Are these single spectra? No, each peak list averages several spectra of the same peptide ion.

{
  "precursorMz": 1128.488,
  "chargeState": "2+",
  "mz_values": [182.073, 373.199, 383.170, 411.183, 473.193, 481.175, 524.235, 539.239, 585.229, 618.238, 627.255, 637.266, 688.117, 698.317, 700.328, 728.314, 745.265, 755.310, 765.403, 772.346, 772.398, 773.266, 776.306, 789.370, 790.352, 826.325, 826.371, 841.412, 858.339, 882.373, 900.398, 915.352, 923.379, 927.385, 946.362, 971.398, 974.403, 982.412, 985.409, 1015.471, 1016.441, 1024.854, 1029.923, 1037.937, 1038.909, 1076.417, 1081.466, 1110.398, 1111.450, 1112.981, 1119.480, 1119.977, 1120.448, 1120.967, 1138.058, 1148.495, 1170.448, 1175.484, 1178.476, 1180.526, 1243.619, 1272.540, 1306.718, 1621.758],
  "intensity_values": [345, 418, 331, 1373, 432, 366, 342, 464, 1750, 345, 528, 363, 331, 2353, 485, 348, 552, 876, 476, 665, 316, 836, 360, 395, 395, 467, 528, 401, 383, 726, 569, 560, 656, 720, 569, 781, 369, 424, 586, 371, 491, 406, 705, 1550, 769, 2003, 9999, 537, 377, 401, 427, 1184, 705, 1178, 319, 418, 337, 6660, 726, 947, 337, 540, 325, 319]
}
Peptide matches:
1) GHADGFIC(cam)SMVPGTATDQTQY [99%]
Formula: C95H142N26O34S2
Share of listed intensity explained: 56%
Bonds covered: 11 of 20
Stretches of unproven order: G1-F6, S9-M10, T14-A15, T16-D17, T19-Q20
Labelled peaks: 411.183 = y3, 539.239 = y4, 755.310 = y6, 927.385 = y8, 1081.466 = y10, 1180.526 = y11, 585.229 = b6, 698.317 = b7, 858.339 = b8, 1076.417 = b10, 1175.484 = b11, 1272.540 = b12, 923.379 = b18^2, 1037.937 = b20^2, 1119.480 = precursor-18^2, 473.193 = internal DQTQ

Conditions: The sample was obtained from Zea mays. Peptides were fragmented with CID.